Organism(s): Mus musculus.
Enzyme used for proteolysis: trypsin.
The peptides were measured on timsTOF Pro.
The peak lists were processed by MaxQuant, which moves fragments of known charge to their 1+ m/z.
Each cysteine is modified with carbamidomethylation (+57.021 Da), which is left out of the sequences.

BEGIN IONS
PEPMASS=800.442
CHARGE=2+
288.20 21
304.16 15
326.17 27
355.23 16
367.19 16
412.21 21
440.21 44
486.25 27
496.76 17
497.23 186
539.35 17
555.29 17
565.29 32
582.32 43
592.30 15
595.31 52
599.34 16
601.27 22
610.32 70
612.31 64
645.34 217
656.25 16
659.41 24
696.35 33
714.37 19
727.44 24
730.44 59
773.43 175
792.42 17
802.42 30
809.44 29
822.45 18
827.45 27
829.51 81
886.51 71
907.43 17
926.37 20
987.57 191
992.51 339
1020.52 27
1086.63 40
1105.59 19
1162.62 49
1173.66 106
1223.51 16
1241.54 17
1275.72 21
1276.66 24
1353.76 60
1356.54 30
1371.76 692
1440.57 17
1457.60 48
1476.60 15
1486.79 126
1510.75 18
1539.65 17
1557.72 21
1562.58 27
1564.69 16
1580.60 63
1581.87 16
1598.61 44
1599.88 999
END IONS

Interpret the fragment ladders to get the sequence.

Neutral precursor mass: 1598.869 Da, from m/z 800.442 at charge 2+.

y series, C-terminal residue first, counted from water plus a proton (19.018):
y2 288.20: +269.18 = a gap that could be L/I + R
y ion 645.34: +357.14 = residues left unassigned
y ion 773.43: +128.09 = K
y ion 886.51: +113.08 = L/I
y ion 987.57: +101.06 = T
y ion 1086.63: +99.06 = V
y ion 1173.66: +87.03 = S
y ion 1371.76: +198.10 = a gap that could be P + T
y ion 1486.79: +115.03 = D
Spacing between the final y ion and MH+: 113.09 = L/I

The b-ion series, read from the N-terminus, with a start of 1.007 (one proton):
b ion 326.17: +325.16 = residues left unassigned
b ion 714.37: +388.20 = residues left unassigned
b ion 827.45: +113.08 = L/I

The complement of y 1371.76 lies 97.05 from b 326.17: P
The complement of y 1173.66 lies 101.05 from b 326.17: T

These singly charged ions give only part of the sequence: LDPTSVTLK(357.14 Da)(269.18 Da). L = Leu or Ile.

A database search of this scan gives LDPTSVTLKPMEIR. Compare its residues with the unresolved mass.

The gap of 357.14 is PME, calculated 357.136.
The gap of 269.18 is IR, calculated 269.185.
The whole peptide comes to 1598.870 Da, against 1598.869 measured.

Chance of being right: 0.99
Fragment annotation:
288.20 y(2)
326.17 b(3)
595.31 b(6)-H2O
599.34 internal-PTSVTL
645.34 y(5)
696.35 b(7)-H2O
714.37 b(7)
773.43 y(6)
809.44 b(8)-H2O
827.45 b(8)
886.51 y(7)
987.57 y(8)
1086.63 y(9)
1173.66 y(10)
1353.76 y(12)-H2O
1371.76 y(12)
1486.79 y(13)
1599.88 precursor